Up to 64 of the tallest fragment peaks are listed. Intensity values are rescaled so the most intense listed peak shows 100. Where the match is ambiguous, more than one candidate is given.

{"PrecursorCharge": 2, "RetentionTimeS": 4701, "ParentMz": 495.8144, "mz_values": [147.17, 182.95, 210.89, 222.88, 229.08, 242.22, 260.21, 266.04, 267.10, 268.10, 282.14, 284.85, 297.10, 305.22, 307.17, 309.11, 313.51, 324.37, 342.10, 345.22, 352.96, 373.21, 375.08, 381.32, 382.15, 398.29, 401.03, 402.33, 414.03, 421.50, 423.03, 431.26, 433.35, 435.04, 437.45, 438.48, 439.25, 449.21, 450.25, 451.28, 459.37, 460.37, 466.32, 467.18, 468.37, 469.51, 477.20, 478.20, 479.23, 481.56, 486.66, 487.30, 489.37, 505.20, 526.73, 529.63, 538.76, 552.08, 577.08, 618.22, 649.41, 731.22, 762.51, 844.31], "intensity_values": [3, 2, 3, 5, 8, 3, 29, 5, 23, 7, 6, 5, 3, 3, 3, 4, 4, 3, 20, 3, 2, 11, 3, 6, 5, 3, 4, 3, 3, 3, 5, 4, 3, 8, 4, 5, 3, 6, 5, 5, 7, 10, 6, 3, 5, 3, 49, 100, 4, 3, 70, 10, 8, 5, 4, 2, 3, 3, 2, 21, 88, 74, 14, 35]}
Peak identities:
m/z 147.17: y1 +K
m/z 260.21: y2 +L
m/z 373.21: y3 +L
m/z 649.41: y5 +YL
m/z 762.51: y6 +L
m/z 229.08: b2 +[+27.9949]-SL
m/z 342.10: b3 +L
m/z 505.20: b4 +Y
m/z 618.22: b5 +L
m/z 731.22: b6 +L
m/z 844.31: b7 +L
m/z 242.22: y2-H2O
m/z 486.66: parent-H2O(2+)
Plausible peptides:
1. [+27.9949]-SLLYLLLK: medium
2. S[+27.9949]LLYLLLK: very low
These differ only in where the modification sits.

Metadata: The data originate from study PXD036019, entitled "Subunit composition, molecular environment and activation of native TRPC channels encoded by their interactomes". Organisms in this study: Mus musculus and Rattus norvegicus. Brain plasma membrane-enriched fractions solubilised in ComplexioLyte CL-47 or CL-91; anti-TRPC antibody affinity purification on Dynabeads; SDS-PAGE, lanes split at 50 kDa, in-gel tryptic digest; nanoLC C18, positive-mode DDA on LTQ Orbitrap XL or Q Exactive HF-X. The sample: material: brain plasma membrane-enriched fraction; extract: solubilised in ComplexioLyte CL-91. The proteins were cleaved with trypsin. Fragments were measured at unit resolution, so match them within 0.5 m/z.